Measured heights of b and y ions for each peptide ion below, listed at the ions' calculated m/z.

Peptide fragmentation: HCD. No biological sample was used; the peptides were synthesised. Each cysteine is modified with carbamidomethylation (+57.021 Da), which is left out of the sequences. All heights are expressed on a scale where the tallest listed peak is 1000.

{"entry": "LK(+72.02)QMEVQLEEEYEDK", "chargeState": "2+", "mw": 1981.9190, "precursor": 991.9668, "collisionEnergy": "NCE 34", "peaks": {"147.113": [186, "y(1)"], "314.207": [288, "b(2)"], "442.266": [137, "b(3)"], "554.246": [119, "y(4)"], "650.826": [64, "b(10)^2"], "683.288": [51, "y(5)"], "918.914": [239, "b(14)^2"], "941.373": [64, "y(7)"], "1054.458": [90, "y(8)"], "1182.516": [110, "y(9)"], "1300.645": [1000, "b(10)"], "1410.627": [93, "y(11)"]}}

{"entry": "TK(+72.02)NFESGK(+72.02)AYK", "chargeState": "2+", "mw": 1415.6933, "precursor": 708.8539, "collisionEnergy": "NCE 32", "peaks": {"147.113": [192, "y(1)"], "302.171": [812, "b(2)"], "310.176": [183, "y(2)"], "381.213": [220, "y(3)"], "416.214": [395, "b(3)"], "501.251": [32, "y(8)^2"], "554.269": [7, "b(9)^2"], "558.272": [17, "y(9)^2"], "563.282": [112, "b(4)"], "581.329": [58, "y(4)"], "635.801": [7, "b(10)^2"], "638.351": [250, "y(5)"], "658.330": [69, "y(10)^2"], "692.325": [101, "b(5)"], "725.383": [409, "y(6)"], "854.425": [280, "y(7)"], "1001.494": [321, "y(8)"], "1115.537": [1000, "y(9)"], "1315.653": [8, "y(10)"]}}

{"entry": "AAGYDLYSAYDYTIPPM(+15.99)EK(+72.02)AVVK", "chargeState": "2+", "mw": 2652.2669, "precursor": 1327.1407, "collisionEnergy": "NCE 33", "peaks": {"143.081": [17, "b(2)"], "147.113": [42, "y(1)"], "200.103": [42, "b(3)"], "345.250": [34, "y(3)"], "363.166": [45, "b(4)"], "416.287": [52, "y(4)"], "478.193": [134, "b(5)"], "591.277": [76, "b(6)"], "616.403": [60, "y(5)"], "745.445": [43, "y(6)"], "754.341": [40, "b(7)"], "912.410": [34, "b(9)"], "989.534": [48, "y(8)"], "1086.586": [1000, "y(9)"], "1190.500": [41, "b(11)"], "1199.670": [43, "y(10)"], "1300.718": [45, "y(11)"], "1578.808": [32, "y(13)"], "1812.909": [27, "y(15)"]}}

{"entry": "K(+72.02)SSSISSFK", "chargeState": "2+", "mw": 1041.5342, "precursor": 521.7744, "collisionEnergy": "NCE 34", "peaks": {"147.113": [169, "y(1)"], "288.155": [244, "b(2)"], "294.181": [210, "y(2)"], "375.187": [154, "b(3)"], "381.213": [195, "y(3)"], "462.219": [44, "b(4)"], "468.245": [369, "y(4)"], "575.304": [8, "b(5)"], "581.329": [119, "y(5)"], "668.361": [190, "y(6)"], "755.393": [906, "y(7)"], "842.425": [1000, "y(8)"]}}

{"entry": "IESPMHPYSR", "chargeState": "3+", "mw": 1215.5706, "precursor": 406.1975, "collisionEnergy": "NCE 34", "peaks": {"175.119": [299, "y(1)"], "243.134": [67, "b(2)"], "261.637": [43, "y(4)^2"], "262.151": [108, "y(2)"], "330.166": [165, "b(3)"], "330.167": [165, "y(5)^2"], "395.687": [19, "y(6)^2"], "425.214": [52, "y(3)"], "444.213": [104, "y(7)^2"], "487.729": [68, "y(8)^2"], "522.267": [1000, "y(4)"], "659.326": [269, "y(5)"], "790.366": [160, "y(6)"], "792.371": [18, "b(7)"], "887.419": [137, "y(7)"]}}

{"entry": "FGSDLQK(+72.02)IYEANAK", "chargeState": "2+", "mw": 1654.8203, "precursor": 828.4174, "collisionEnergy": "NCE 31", "peaks": {"147.113": [1000, "y(1)"], "205.097": [484, "b(2)"], "218.150": [359, "y(2)"], "292.129": [81, "b(3)"], "332.193": [164, "y(3)"], "403.230": [194, "y(4)"], "407.156": [130, "b(4)"], "520.240": [284, "b(5)"], "532.273": [210, "y(5)"], "568.801": [60, "y(9)^2"], "627.306": [266, "b(10)^2"], "695.336": [527, "y(6)"], "1008.536": [257, "y(8)"], "1136.595": [315, "y(9)"], "1364.706": [49, "y(11)"]}}

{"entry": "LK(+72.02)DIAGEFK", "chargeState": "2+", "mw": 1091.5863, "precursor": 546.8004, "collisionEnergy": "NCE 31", "peaks": {"147.113": [259, "y(1)"], "294.181": [337, "y(2)"], "314.207": [291, "b(2)"], "423.224": [55, "y(3)"], "429.234": [317, "b(3)"], "480.245": [202, "y(4)"], "490.258": [119, "y(8)^2"], "542.318": [24, "b(4)"], "551.282": [322, "y(5)"], "613.356": [1, "b(5)"], "664.366": [213, "y(6)"], "670.377": [4, "b(6)"], "779.393": [1000, "y(7)"], "799.420": [13, "b(7)"], "979.509": [348, "y(8)"]}}

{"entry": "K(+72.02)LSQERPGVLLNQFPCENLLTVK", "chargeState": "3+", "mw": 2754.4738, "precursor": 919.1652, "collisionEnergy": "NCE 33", "peaks": {"147.113": [409, "y(1)"], "201.123": [65, "b(3)^2"], "246.181": [207, "y(2)"], "314.207": [1000, "b(2)"], "347.229": [509, "y(3)"], "401.239": [330, "b(3)"], "407.725": [21, "b(6)^2"], "460.313": [384, "y(4)"], "484.762": [151, "b(8)^2"], "529.298": [78, "b(4)"], "534.296": [782, "b(9)^2"], "573.397": [132, "y(5)"], "590.838": [811, "b(10)^2"], "647.380": [300, "b(11)^2"], "658.341": [89, "b(5)"], "687.440": [246, "y(6)"], "704.401": [384, "b(12)^2"], "768.431": [538, "b(13)^2"], "814.442": [694, "b(6)"], "816.483": [250, "y(7)"], "841.965": [110, "b(14)^2"], "968.516": [122, "b(8)"], "976.513": [411, "y(8)"], "1067.584": [805, "b(9)"], "1180.668": [881, "b(10)"], "1293.753": [741, "b(11)"], "1407.795": [578, "b(12)"], "1535.854": [213, "b(13)"], "1682.922": [295, "b(14)"]}}